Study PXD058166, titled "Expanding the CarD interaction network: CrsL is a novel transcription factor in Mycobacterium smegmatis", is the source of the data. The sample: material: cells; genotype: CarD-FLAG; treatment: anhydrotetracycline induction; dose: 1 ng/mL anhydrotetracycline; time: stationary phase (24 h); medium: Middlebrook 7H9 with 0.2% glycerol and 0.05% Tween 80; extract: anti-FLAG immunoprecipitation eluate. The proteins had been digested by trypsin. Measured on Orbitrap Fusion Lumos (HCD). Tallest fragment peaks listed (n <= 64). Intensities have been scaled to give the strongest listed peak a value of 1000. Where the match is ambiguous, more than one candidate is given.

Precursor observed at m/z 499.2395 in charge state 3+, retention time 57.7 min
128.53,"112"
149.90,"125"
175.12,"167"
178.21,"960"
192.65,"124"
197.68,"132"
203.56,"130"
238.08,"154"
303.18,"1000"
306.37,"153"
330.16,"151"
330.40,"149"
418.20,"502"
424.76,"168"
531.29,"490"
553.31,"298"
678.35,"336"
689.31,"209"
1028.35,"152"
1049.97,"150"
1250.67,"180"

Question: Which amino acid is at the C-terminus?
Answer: R, arginine.

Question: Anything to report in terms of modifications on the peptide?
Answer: Modifications to report: none.

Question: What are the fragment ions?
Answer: y1+ +R (175.12), y2+ +Q (303.18), y3+ +D (418.20), y4+ +L (531.29), y5+ +F (678.35), b6+ (689.31)

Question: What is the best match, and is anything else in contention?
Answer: LDPSEFEFLDQR
Conf.: 99%